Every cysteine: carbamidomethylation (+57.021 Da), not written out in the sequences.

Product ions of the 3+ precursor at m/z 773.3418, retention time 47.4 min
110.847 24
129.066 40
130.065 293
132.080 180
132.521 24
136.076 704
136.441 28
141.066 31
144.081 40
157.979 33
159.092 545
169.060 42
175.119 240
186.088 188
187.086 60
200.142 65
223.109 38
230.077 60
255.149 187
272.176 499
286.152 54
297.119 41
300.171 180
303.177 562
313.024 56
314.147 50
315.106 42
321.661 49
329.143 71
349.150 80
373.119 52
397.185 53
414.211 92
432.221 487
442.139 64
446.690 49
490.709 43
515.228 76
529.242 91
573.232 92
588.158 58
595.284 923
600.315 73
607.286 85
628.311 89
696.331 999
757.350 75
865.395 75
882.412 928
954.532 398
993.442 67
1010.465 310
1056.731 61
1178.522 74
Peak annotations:
136.076 Y immonium
159.092 W immonium
175.119 y1+
186.088 GQ internal
230.077 ND internal
272.176 a2+
286.152 y2-NH3+
300.171 b2+
303.177 y2+
314.147 GQQ internal
329.143 NDV internal
349.150 YGQ internal
397.185 b3-NH3+
414.211 b3+
432.221 y3+
529.242 b4+
595.284 y4+
600.315 a5+
628.311 b5+
696.331 y5+
757.350 b6+
865.395 y6-NH3+
882.412 y6+
993.442 y7-NH3+
1010.465 y7+
1178.522 y9-NH3+
Peptide: WINDVEDSYGQQWTYEQR with an M+1 precursor [probable]
Modifications: none
Formula: C103H141N27O35
Calculated monoisotopic mass: 2316.0083 Da
Intensity explained: 77%
Bonds covered: 12 of 17
From protein: Sodium/potassium-transporting ATPase subunit alpha-1 (ATP1A1, P05023)
Taxon: Homo sapiens
Neutral mass: 2317.004 Da (M+1 peak)
Order not shown by the fragments: W1-I2, D7-Q11

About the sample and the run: The sample material stems from Homo sapiens. The proteins underwent trypsin digestion. Method used for fragmentation: HCD.